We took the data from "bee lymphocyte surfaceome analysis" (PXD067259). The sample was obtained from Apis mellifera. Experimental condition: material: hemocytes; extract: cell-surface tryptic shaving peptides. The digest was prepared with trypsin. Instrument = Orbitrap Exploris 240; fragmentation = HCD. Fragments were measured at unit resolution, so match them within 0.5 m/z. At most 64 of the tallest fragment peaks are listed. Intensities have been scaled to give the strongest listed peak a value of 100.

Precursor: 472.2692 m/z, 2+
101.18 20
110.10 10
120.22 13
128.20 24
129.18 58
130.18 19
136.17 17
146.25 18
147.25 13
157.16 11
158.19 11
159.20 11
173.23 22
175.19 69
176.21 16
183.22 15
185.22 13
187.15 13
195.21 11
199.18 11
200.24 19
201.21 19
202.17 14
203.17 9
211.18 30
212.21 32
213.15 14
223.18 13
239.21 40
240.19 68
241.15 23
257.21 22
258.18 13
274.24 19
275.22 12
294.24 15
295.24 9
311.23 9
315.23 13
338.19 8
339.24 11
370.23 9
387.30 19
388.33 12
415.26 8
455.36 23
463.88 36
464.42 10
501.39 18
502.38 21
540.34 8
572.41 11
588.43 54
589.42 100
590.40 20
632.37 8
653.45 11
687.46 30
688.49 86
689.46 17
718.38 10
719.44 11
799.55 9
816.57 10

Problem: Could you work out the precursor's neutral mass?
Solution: Computed: 942.524 Da. Method: (m/z − 1.00728) × 2.

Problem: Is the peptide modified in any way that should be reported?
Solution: No modifications to list.

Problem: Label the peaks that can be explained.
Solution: 175.19 = y1+, 274.24 = y2+, 387.30 = y3+, 501.39 = y4+, 588.43 = y5+, 687.46 = y6+, 257.21 = b2+, 157.16 = y1-H2O+, 239.21 = b2-H2O+, 240.19 = b2-NH3+, 338.19 = b3-H2O+, 339.24 = b3-NH3+, 540.34 = b5-NH3+, 101.18 = a1+, 415.26 = a4+

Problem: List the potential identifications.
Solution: QQVSNLVR (99%)

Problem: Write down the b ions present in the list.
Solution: b2.

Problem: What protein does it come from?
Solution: Prohibitin-2 (551944, A0A7M7RB08), residues 151 to 158.